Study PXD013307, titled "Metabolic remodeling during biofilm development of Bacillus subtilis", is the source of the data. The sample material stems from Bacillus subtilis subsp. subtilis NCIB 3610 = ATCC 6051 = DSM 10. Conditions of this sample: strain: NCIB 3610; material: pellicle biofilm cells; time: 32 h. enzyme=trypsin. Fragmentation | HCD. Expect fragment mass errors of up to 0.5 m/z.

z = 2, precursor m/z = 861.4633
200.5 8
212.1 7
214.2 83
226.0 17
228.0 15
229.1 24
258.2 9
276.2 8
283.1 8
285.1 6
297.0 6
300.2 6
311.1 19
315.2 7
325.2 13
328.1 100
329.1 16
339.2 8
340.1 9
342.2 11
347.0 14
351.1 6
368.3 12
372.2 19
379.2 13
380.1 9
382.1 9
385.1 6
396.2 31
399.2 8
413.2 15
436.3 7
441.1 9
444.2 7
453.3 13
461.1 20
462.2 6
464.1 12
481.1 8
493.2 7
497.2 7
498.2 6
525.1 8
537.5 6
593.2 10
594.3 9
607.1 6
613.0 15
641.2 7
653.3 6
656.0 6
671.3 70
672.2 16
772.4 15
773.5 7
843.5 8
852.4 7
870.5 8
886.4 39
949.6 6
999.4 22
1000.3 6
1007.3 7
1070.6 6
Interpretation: VNNIGPGAINTPINAEK (prob. 99%)
Modified residues: none | Formula: C74H124N22O25 | Precursor mass error: +0.7 ppm | Bonds covered: 12 of 16 | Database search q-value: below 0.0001 | Source protein: Glucose 1-dehydrogenase (gdh, P12310) | Protein's organism: Bacillus subtilis | Measured neutral mass: 1720.912 Da
Identified fragments: 328.1: b3, 214.2: b2, 671.3: y6, 886.4: y8, 999.4: y9, 461.1: y4, 311.1: b3-NH3, 672.2: y6 iso1, 413.2: a4, 613.0: y12++, 772.4: y7, 347.0: y3, 258.2: y2-H2O, 441.1: b4, 276.2: y2, 481.1: b5-NH3, 444.2: y4-NH3, 641.2: y13++, 773.5: y7 iso1, 852.4: parent-H2O++, 1070.6: y10, 300.2: a3, 1000.3: y9 iso1, 653.3: y6-H2O, 462.2: y4 iso1